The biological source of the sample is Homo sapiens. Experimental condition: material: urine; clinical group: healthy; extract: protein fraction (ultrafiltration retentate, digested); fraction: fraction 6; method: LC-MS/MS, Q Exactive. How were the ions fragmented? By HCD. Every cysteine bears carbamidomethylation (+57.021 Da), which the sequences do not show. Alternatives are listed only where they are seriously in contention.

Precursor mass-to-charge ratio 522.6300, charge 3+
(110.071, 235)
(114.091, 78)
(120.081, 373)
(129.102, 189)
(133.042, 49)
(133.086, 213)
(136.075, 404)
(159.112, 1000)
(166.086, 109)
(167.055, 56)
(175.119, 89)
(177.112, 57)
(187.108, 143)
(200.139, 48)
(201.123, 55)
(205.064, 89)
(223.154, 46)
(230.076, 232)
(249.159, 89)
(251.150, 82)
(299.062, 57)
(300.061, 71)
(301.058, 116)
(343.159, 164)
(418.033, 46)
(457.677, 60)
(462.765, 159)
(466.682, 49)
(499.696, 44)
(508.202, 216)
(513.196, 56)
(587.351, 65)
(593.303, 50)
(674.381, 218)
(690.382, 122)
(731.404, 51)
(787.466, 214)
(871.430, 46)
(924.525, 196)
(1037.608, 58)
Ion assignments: a2 (159.112), immonium H (110.071), int DN (230.076), y6 (674.381), y7 (787.466), y8 (924.525), int DNL (343.159), y8++ (462.765), b2 (187.108), y12++ (690.382), y1 (175.119), int LH (251.150), y5 (587.351), y9 (1037.608), int LS (201.123), y13-NH3++ (731.404), int LH-CO (223.154)
Peptide call: SVDNLLHLSGLLER
Probability: 90%
Modified residues: none; Monoisotopic mass: 1564.8573 Da; Error: +6.9 ppm; Share of listed intensity explained: 55%; Backbone bonds with an ion: 7 of 13; From protein: Beta-1,4-glucuronyltransferase 1 (B4GAT1, O43505); Residues: 102-115; Organism: Homo sapiens; Neutral mass: 1564.868 Da